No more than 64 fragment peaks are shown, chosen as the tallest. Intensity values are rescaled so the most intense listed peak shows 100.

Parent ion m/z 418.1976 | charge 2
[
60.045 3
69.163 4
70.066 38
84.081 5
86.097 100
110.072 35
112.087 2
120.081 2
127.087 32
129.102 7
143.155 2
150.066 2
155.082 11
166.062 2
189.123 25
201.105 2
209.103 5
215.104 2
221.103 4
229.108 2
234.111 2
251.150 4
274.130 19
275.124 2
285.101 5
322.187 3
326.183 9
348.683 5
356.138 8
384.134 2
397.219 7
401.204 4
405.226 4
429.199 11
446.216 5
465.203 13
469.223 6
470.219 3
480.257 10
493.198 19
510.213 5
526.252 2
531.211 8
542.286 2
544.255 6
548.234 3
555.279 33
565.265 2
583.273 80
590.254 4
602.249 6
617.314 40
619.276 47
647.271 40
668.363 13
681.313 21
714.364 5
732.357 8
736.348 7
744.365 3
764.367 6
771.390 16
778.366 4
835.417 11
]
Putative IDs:
1. GPHM(+15.99)AHLG - confident
Modifications: oxidation on M4; Theoretical neutral mass: 834.3807 Da; Error: -0.0 ppm; Cleavages seen: 6 of 7; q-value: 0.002; From protein: Enamelin (ENAM, Q9NRM1); Position in protein: 68-75
Explained peaks: 189.123 y2, 326.183 y3, 397.219 y4, 544.255 y5, 681.313 y6, 778.366 y7, 155.082 b2, 510.213 b5, 647.271 b6, 480.257 y5-CH4SO, 617.314 y6-CH4SO, 714.364 y7-CH4SO, 274.130 b3-H2O, 446.216 b5-CH4SO, 583.273 b6-CH4SO, 127.087 a2, 619.276 a6, 209.103 internal AH, 251.150 internal HL, 285.101 internal HM(+15.99), 322.187 internal AHL, 356.138 internal HM(+15.99)A, 469.223 internal M(+15.99)AHL, 493.198 internal HM(+15.99)AH, 590.254 internal PHM(+15.99)AH, 70.066 imm. P, 86.097 imm. L/I, 110.072 imm. H

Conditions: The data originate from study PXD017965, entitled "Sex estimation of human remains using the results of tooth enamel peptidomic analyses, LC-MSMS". Sample origin: Homo sapiens. Conditions of this sample: material: tooth enamel (archaeological remains). Protease treatment was omitted before the peptides were measured. These spectra were measured on Q Exactive.